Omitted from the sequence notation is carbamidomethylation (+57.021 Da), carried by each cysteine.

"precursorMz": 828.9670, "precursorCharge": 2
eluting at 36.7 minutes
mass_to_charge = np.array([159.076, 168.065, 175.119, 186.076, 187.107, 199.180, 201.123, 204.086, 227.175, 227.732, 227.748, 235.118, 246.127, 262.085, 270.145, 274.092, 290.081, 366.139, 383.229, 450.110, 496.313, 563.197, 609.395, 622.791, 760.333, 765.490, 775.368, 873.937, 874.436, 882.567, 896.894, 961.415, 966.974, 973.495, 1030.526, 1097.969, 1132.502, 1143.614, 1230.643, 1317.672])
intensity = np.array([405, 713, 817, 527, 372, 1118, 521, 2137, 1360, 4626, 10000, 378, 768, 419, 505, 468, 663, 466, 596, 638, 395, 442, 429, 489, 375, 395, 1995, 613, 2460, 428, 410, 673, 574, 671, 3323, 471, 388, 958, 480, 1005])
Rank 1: LLISSIGVVGTAEQNR
Match confidence: very high
Mods: none; Error: -0.7 ppm; Intensity explained: 36%; Bonds covered: 9 of 15; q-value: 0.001; Neutral mass: 1655.919 Da; Cleavage: one end was not made by the enzyme; Order not shown by the fragments: G10-N15
Interpreted peaks:
m/z 175.12: y1 +R
m/z 775.37: y7
m/z 874.44: y8 +V
m/z 973.50: y9 +V
m/z 1030.53: y10 +G
m/z 1143.61: y11 +I
m/z 1230.64: y12 +S
m/z 1317.67: y13 +S
m/z 227.18: b2 +LL
m/z 882.57: b9
m/z 496.31: b5-H2O
m/z 609.40: b6-H2O
m/z 765.49: b8-H2O
m/z 199.18: a2

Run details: enzyme=trypsin. Precursors were fragmented using HCD.